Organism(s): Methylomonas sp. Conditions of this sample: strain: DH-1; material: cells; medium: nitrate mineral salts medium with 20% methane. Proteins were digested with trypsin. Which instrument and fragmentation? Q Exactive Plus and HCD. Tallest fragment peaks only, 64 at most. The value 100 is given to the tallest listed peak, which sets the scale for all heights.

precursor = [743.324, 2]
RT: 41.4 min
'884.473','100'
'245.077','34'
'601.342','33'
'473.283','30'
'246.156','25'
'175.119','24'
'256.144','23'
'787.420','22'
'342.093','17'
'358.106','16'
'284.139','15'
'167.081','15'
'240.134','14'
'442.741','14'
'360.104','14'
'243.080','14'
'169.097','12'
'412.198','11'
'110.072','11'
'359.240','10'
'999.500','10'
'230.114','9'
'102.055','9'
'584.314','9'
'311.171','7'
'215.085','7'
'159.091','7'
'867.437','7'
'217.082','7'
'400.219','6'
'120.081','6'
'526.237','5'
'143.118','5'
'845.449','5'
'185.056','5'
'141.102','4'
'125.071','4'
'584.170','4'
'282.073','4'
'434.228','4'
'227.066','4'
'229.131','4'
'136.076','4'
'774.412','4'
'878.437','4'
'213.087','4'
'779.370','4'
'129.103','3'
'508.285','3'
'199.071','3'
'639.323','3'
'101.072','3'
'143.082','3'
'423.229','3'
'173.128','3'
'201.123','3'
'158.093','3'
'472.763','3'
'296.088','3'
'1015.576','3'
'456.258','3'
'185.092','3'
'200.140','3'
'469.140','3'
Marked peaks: 175.119 is y1 +R, 246.156 is y2 +A, 359.240 is y3 +I, 473.283 is y4 +N, 601.342 is y5 +Q, 787.420 is y6 +W, 884.473 is y7 +P, 442.741 is y7(2+), 999.500 is y8 +D, 243.080 is b2 +(pyro)-QM, 358.106 is b3 +D, 158.093 is y1-NH3, 229.131 is y2-NH3, 456.258 is y4-NH3, 584.314 is y5-NH3, 434.228 is y7-NH3(2+), 469.140 is b4-H2O, 584.170 is b5-H2O, 215.085 is a2, 185.092 is internal-DP-CO, 213.087 is internal-DP, 217.082 is internal-DE-CO, 227.066 is internal-DE-H2O, 245.077 is internal-DE, 256.144 is internal-PW-CO, 284.139 is internal-PW, 342.093 is internal-DED-H2O, 360.104 is internal-DED, 412.198 is internal-PWQ, 526.237 is internal-PWQN, 639.323 is internal-PWQNI, 101.072 is imm Q, 102.055 is imm E, 159.091 is imm W
Candidates, best first:
- (pyro)-QMDEDPWQNIAR: very high
Bond coverage: 10 of 11
Residues the ladder does not order: Q1-M2